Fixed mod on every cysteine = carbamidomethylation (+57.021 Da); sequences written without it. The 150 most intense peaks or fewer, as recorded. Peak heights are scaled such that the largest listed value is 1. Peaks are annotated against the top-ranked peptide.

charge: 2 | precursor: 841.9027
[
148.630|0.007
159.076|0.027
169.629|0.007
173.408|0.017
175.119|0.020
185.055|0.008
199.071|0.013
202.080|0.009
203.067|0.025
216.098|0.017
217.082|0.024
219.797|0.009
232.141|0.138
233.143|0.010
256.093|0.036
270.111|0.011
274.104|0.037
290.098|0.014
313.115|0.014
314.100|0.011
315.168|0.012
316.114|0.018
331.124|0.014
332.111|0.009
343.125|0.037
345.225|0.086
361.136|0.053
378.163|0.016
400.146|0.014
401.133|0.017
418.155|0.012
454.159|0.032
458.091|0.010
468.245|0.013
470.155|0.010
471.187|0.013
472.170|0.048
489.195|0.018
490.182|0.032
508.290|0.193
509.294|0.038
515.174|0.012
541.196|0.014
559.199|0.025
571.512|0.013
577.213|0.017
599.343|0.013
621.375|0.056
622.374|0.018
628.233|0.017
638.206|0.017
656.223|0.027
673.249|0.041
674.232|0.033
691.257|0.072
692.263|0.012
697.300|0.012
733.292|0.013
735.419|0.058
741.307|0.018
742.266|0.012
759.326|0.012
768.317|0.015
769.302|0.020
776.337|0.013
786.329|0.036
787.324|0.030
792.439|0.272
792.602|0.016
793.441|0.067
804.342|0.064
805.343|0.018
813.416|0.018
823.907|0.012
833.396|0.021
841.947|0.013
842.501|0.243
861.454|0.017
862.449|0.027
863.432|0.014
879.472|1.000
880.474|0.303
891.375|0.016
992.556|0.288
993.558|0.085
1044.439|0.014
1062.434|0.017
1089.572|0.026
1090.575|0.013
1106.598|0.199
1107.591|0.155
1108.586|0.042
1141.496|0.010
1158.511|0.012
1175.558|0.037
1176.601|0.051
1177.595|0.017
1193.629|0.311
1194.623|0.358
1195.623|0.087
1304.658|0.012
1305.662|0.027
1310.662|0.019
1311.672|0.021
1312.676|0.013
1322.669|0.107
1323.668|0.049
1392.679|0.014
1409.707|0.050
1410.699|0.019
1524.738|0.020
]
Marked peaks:
- 175.119: y1+
- 232.141: y2+
- 345.225: y3+
- 508.290: y4+
- 621.375: y5+
- 735.419: y6+
- 792.439: y7+
- 879.472: y8+
- 992.556: y9+
- 1106.598: y10+
- 1193.629: y11+
- 1322.669: y12+
- 1409.707: y13+
- 1524.738: y14+
- 159.076: b2+
- 274.104: b3+
- 361.136: b4+
- 490.182: b5+
- 577.213: b6+
- 691.257: b7+
- 804.342: b8+
- 891.375: b9+
- 1062.434: b11+
- 861.454: y8-H2O+
- 862.449: y8-NH3+
- 1089.572: y10-NH3+
- 1176.601: y11-NH3+
- 1304.658: y12-H2O+
- 1305.662: y12-NH3+
- 1392.679: y13-NH3+
- 256.093: b3-H2O+
- 343.125: b4-H2O+
- 472.170: b5-H2O+
- 559.199: b6-H2O+
- 673.249: b7-H2O+
- 674.232: b7-NH3+
- 786.329: b8-H2O+
- 1044.439: b11-H2O+
- 833.396: precursor-NH3++
- 185.055: int. SD-H2O
- 199.071: int. SQ[+0.9840]-H2O
- 203.067: int. SD
- 217.082: int. SQ[+0.9840]
- 290.098: int. SDS
- 313.115: int. Q[+0.9840]SN-H2O
- 314.100: int. DSQ[+0.9840]-H2O
- 315.168: int. SNI
- 331.124: int. Q[+0.9840]SN
- 332.111: int. DSQ[+0.9840]
- 418.155: int. SQ[+0.9840]SN
- 233.143: y2+ 13C
- 509.294: y4+ 13C
- 622.374: y5+ 13C
- 692.263: b7+ 13C
- 793.441: y7+ 13C
- 805.343: b8+ 13C
- 880.474: y8+ 13C
- 993.558: y9+ 13C
- 1090.575: y10-NH3+ 13C
- 1177.595: y11-NH3+ 13C
- 1194.623: y11+ 13C
- 1195.623: y11+ 13C2
- 1323.668: y12+ 13C
- 1410.699: y13+ 13C
Interpretation: ASDSQ[+0.9840]SNISGNIYLGR
Probability correct: 95%
Modifications: deamidation on Q5
Formula: C69H111N21O28
Mass error: +0.1 ppm
Backbone bonds with an ion: 14 of 15
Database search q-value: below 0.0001
Taxon: Ferrimicrobium acidiphilum

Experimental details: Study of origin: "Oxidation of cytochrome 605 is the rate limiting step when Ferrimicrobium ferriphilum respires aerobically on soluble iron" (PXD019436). The biological source of the sample is Ferrimicrobium acidiphilum DSM 19497. Recorded for this sample: strain: DSM 19497; material: cells. Protease used: trypsin. For these measurements the instrument was Orbitrap Fusion and fragmentation was done by HCD.